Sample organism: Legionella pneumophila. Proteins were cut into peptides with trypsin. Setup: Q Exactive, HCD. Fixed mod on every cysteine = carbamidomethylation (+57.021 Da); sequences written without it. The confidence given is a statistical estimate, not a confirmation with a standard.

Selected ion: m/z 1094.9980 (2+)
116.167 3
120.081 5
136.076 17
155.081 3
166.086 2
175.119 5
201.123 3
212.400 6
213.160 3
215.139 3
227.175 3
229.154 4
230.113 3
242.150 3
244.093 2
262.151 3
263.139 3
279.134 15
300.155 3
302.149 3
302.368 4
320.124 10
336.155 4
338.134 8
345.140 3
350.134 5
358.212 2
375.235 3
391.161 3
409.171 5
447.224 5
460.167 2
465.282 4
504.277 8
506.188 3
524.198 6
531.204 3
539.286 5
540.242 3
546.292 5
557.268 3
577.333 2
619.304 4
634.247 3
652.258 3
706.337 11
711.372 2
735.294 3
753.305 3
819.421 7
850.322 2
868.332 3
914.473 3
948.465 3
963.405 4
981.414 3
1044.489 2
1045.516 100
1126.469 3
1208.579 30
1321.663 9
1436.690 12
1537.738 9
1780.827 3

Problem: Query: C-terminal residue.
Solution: R, that is, arginine.

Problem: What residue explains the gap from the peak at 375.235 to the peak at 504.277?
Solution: Spacing 129.042 -> glutamate (E), residue mass 129.043.

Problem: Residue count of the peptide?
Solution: Number of residues: 19.

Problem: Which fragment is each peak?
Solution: 136.08 Imm-Y; 175.12 y1; 201.12 int LS; 230.11 int QT; 244.09 int DQ; 262.15 y2; 320.12 b3-18; 338.13 b3; 345.14 int DQT; 350.13 int YAD; 358.21 y3-17; 375.24 y3; 391.16 b4-18; 409.17 b4; 460.17 int DQTD; 504.28 y4; 506.19 b5-18; 524.20 b5; 619.30 y5; 634.25 b6-18; 652.26 b6; 706.34 y6; 735.29 b7-18; 753.31 b7; 819.42 y7; 850.32 b8-18; 868.33 b8; 948.47 y8; 963.41 b9-18; 981.41 b9; 1045.52 y9; 1126.47 b10-18; 1208.58 y10; 1321.66 y11; 1436.69 y12; 1537.74 y13; 1780.83 y15

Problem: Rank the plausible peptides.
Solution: SSYADQTDLYPELSDELSR
Chance of being right: 0.99

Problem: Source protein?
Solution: Peptidase, M23/M37 family (NCTC12000_00705, A0A378K3E8), residues 44 to 62 (shared; other genes: 2).

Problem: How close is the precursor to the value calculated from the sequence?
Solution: The calculated m/z equals 1094.9977; accordingly, the error equals +0.3 ppm.

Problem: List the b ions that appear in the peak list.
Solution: b3, b4, b5, b6, b7, b8 and b9.